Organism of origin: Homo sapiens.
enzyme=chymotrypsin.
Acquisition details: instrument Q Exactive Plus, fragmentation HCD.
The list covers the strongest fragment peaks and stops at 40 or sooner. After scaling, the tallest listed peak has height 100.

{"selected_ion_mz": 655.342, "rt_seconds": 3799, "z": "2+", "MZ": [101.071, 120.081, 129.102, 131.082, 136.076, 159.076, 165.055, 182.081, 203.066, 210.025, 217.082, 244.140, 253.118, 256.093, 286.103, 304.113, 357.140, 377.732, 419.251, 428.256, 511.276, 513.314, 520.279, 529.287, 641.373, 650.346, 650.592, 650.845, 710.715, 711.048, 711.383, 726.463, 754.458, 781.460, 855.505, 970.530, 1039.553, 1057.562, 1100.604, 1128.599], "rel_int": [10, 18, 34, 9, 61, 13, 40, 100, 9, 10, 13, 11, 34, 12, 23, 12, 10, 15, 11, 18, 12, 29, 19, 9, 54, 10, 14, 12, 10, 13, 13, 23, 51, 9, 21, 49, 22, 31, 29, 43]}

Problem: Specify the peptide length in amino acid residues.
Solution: A total of 12 residues.

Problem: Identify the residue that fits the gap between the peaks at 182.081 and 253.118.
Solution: Observed 71.037, residue mass 71.037, matched to alanine (A).

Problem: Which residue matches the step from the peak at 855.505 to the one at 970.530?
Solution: The observed gap, 115.025, agrees with the residue mass of aspartate (D), 115.027.

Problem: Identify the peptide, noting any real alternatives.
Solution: SRIGVQLTDSAY
Conf.: 0.99
Next best: none close

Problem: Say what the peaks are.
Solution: 101.071 [imm. Q], 131.082 [internal SA-CO], 136.076 [imm. Y], 159.076 [internal SA], 182.081 [y1], 203.066 [internal DS], 217.082 [internal TD], 244.140 [b2], 253.118 [y2], 286.103 [internal TDS-H2O], 304.113 [internal TDS], 377.732 [b7^2], 419.251 [b8-H2O^2], 428.256 [b8^2], 513.314 [b5], 520.279 [b10-H2O^2], 529.287 [b10^2], 641.373 [b6], 726.463 [a7], 754.458 [b7], 855.505 [b8], 970.530 [b9], 1039.553 [b10-H2O], 1057.562 [b10], 1100.604 [a11], 1128.599 [b11]